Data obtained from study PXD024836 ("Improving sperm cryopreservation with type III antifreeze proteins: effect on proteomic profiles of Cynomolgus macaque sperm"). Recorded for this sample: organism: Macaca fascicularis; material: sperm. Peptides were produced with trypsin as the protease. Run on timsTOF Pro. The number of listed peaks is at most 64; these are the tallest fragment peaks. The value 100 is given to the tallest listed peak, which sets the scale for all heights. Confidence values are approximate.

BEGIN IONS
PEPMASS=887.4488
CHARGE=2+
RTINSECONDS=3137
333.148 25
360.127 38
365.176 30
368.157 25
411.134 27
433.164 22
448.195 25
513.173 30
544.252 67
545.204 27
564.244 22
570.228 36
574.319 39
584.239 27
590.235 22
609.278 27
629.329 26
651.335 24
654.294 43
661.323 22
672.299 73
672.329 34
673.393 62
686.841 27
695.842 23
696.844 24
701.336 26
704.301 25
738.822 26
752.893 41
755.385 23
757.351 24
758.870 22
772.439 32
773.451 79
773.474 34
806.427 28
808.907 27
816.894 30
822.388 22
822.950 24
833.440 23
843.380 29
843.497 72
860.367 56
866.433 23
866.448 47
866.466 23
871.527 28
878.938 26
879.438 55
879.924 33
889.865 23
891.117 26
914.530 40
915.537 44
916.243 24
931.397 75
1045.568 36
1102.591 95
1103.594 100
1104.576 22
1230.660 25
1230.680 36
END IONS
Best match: AAQLC[Carbamidomethyl]GAGMAAVVDK[Carbamyl]IR - 0.40
Neutral mass: 1772.883 Da
Fragment annotation: 544.252 (b5) | 574.319 (y4) | 584.239 (b6-NH3) | 654.294 (b7-H2O) | 672.299 (b7) | 673.393 (y5) | 686.841 (y13-H2O^2) | 695.842 (y13^2) | 843.497 (y7) | 860.367 (b9) | 878.938 (parent-NH3^2) | 914.530 (y8) | 915.537 (y8 isotope) | 931.397 (b10) | 1045.568 (y9) | 1102.591 (y10) | 1103.594 (y10 isotope) | 1230.660 (y12)